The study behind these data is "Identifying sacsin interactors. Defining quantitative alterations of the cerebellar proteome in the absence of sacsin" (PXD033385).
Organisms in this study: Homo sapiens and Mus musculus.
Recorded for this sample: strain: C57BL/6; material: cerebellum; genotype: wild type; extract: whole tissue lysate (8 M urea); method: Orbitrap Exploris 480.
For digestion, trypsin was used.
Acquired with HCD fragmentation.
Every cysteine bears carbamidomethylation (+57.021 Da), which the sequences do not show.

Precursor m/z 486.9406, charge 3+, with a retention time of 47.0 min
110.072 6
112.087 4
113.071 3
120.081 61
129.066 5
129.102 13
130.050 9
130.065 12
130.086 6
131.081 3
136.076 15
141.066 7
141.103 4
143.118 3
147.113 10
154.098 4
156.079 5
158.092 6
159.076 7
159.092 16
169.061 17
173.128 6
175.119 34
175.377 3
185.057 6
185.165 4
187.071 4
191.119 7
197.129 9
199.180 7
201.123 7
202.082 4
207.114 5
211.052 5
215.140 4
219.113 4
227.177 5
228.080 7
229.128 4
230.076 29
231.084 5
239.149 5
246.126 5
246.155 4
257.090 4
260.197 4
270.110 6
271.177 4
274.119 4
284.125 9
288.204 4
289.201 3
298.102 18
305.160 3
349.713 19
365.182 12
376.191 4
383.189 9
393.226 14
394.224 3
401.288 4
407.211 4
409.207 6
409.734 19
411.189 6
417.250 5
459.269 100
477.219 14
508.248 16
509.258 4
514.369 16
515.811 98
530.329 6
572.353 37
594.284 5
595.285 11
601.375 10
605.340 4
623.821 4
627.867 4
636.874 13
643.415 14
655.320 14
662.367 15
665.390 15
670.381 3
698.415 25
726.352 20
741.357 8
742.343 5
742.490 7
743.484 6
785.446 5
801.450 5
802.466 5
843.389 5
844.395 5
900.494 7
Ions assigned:
R-NH3 immonium 112.087
F immonium 120.081
y1-NH3 158.092
a2 159.076
b2-H2O 169.061
y1 175.119
b2 187.071
LL-CO internal 199.180
LL internal 227.177
b3-H2O 298.102
y2-NH3 305.160
y7^2+ 409.734
b4-H2O 411.189
y8^2+ 459.269
y9^2+ 515.811
y10^2+ 572.353
y5 605.340
y11-H2O^2+ 627.867
y11^2+ 636.874
y6 662.367
y12^2+ 665.390
Peptide call: EGELLVRGPSVFR, 0.99
Modifications: none
Theoretical neutral mass: 1457.7991 Da
Error: +0.6 ppm
Cleavages seen: 9 of 12
Residues the ladder does not order: P9-F12